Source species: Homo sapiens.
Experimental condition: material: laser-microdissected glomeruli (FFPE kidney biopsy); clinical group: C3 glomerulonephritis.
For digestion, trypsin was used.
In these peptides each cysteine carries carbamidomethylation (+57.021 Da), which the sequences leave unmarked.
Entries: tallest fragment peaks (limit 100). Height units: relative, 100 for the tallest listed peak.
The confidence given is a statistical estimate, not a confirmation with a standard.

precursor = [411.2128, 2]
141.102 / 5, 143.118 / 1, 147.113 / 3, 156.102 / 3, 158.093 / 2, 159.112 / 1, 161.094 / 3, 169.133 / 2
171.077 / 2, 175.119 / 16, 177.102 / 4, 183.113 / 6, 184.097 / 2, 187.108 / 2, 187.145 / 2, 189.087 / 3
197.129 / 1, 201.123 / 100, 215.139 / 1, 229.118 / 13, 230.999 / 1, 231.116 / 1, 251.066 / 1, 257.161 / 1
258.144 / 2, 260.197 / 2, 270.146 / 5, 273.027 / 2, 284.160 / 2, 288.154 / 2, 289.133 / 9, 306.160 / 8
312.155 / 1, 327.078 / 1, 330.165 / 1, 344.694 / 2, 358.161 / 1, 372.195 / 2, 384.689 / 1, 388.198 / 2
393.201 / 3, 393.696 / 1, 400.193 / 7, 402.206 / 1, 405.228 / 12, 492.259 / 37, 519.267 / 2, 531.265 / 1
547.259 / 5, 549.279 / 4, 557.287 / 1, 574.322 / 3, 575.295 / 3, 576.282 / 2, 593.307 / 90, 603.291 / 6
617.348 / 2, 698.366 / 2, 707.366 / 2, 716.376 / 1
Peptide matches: {"DLTSVMR": "99%"}
PTMs: none | Elemental formula: C33H60N10O12S | Theoretical neutral mass: 820.4113 Da | Precursor error: -0.3 ppm | Backbone bonds with an ion: 5 of 6 | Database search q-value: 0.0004 | Residues whose order the peaks leave open: D1-L2
Marked peaks: {"y1-NH3": 158.093, "int. SV-CO": 159.112, "int. TS-H2O": 171.077, "y1": 175.119, "int. SV": 187.108, "int. LT-CO": 187.145, "int. TS": 189.087, "int. LT-H2O": 197.129, "a2": 201.123, "int. LT": 215.139, "b2": 229.118, "int. VM": 231.116, "y5-H2O^2": 288.154, "y2-NH3": 289.133, "y2": 306.160, "b3-H2O": 312.155, "b3": 330.165, "y6-H2O^2": 344.694, "y3-NH3": 388.198, "precursor-H2O^2": 402.206, "y3": 405.228, "y4": 492.259, "y5-H2O": 575.295, "y5-NH3": 576.282, "y5": 593.307}